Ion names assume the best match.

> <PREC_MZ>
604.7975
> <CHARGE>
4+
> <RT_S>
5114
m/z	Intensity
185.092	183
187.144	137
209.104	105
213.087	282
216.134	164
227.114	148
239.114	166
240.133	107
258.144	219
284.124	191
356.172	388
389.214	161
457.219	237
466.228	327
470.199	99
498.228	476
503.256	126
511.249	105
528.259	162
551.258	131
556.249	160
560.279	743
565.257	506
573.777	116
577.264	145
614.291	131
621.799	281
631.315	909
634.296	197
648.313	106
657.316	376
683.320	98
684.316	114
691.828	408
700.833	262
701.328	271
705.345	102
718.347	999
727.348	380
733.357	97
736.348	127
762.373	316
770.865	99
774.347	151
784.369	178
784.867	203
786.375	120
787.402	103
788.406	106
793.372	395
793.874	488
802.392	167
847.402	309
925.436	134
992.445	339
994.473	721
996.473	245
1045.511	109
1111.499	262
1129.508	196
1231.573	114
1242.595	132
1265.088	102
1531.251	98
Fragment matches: 389.214 y3 +NQK; 503.256 y4 +N; 560.279 y5 +G; 631.315 y6 +A; 718.347 y7 +S; 733.357 y21^3; 356.172 b3 +FAH; 457.219 b4 +T; 528.259 b5 +A; 992.445 b9; 1129.508 b10 +H; 565.257 b10^2; 1242.595 b11 +I; 621.799 b11^2; 657.316 b12^2 +A; 700.833 b13^2 +S; 736.348 b14^2 +A; 793.372 b15^2 +N; 258.144 y2-17; 614.291 y6-17; 701.328 y7-17; 1111.499 b10-18; 556.249 b10-18^2; 648.313 b12-18^2; 691.828 b13-18^2; 727.348 b14-18^2; 784.369 b15-18^2; 209.104 int AH; 239.114 int HT; 784.867 b15-18^2 13C; 793.874 b15^2 13C
Ranking:
1. FAHTATYEAHIASANISAGNNQK: very strong
Mods: none
Chemical formula: C104H158N32O35
Calculated mass: 2415.1567 Da
Precursor mass error: +1.7 ppm
Matched intensity: 61%
Bond coverage: 16 of 22
Protein match: Dihydrolipoamide dehydrogenase (lpd-2, Q8KB36)
Residues: 323-345
Order taken from the database: F1-A2, T6-A9, N21-K23

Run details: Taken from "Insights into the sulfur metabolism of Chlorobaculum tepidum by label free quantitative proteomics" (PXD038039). Source species: Chlorobaculum tepidum TLS. Experimental condition: material: whole cell lysate; time: 20 hours post incubation. The peptides come from proteins digested with trypsin. Fragmentation mode: HCD.